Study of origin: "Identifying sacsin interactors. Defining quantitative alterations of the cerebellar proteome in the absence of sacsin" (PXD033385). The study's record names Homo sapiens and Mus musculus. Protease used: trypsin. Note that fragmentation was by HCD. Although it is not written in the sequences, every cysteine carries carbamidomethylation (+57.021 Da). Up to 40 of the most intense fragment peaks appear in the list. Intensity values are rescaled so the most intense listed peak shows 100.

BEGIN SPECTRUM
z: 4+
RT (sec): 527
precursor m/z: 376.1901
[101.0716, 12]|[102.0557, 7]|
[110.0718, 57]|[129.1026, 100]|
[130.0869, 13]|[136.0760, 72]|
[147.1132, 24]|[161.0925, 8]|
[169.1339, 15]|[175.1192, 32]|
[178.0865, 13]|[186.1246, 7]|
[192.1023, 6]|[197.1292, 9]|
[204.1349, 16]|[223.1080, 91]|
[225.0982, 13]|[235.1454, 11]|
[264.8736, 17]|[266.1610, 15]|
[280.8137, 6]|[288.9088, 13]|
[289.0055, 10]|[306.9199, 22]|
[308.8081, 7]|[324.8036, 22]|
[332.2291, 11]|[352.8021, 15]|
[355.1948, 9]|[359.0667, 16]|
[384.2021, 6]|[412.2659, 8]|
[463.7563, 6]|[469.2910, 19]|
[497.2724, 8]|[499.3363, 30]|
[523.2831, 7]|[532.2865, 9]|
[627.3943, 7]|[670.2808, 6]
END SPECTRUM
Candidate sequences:
#1 SYTSHTNEIHKGK	confident
Bond coverage: 7 of 12 | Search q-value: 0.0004 | From protein: Complement component C7 (C7, P10643) | Location: 234-246 | Organism: Homo sapiens | Order not shown by the fragments: S1-T3, T6-I9
Assigned peaks: 147.11 y(1) | 204.13 y(2) | 332.23 y(3) | 469.29 y(4) | 235.15 y(4) 2+ | 463.76 y(8) 2+ | 532.29 y(9) 2+ | 355.19 y(9) 3+ | 384.20 y(10) 3+ | 129.10 y(1)-H2O | 130.09 y(1)-NH3 | 186.12 y(2)-H2O | 523.28 y(9)-H2O 2+ | 223.11 a(2) | 225.10 internal SH | 266.16 internal HK | 102.06 immonium E | 110.07 immonium H | 136.08 immonium Y